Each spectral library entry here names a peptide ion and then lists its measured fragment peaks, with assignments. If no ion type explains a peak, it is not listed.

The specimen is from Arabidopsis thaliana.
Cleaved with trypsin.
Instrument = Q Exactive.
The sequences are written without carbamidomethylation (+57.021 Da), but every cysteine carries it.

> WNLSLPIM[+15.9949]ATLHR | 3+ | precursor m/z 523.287
414.221 0.12 [b3], 425.262 0.18 [y3], 477.768 1.00 [y8++], 484.223 0.09 [b4-NH3], 526.312 0.35 [y4],
534.312 0.19 [y9++], 597.356 0.81 [y5], 680.384 0.89 [y6-CH4SO], 744.385 0.79 [y6], 793.476 0.18 [y7-CH4SO],
857.470 0.16 [y7], 890.526 0.96 [y8-CH4SO], 954.523 0.91 [y8]
Confidence: almost certain